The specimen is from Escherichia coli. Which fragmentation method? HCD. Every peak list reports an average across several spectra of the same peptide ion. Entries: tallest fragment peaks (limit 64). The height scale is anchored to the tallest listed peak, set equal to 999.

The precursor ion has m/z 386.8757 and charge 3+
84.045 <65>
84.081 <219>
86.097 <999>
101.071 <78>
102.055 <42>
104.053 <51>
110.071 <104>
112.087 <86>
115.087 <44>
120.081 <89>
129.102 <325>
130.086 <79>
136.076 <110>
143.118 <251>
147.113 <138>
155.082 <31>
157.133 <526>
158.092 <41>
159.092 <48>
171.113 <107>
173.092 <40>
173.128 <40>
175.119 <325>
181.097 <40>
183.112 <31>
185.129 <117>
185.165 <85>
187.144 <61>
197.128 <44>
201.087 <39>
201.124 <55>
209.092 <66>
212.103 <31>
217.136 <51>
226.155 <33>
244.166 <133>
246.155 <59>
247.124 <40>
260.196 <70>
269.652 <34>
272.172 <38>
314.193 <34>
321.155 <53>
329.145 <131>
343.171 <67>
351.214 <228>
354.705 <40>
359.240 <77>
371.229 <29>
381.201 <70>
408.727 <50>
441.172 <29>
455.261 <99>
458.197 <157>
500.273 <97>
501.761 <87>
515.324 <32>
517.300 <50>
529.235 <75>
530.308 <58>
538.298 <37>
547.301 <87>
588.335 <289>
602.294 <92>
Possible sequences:
  RADDALWRR	secure, 99%
Modifications: none
Formula: C49H79N19O14
Calculated mass: 1157.6054 Da
Matched intensity: 36%
Bonds covered: 6 of 8
Species: Escherichia coli
Annotated peaks:
- 86.097: immonium L/I
- 112.087: immonium R-NH3
- 158.092: y1-NH3
- 159.092: immonium W
- 175.119: y1
- 314.193: y2-NH3
- 343.171: b3
- 351.214: y5²⁺
- 381.201: parent-NH3³⁺
- 408.727: y6²⁺
- 441.172: b4-NH3
- 458.197: b4
- 500.273: y3-NH3
- 501.761: y8²⁺
- 517.300: y3
- 529.235: b5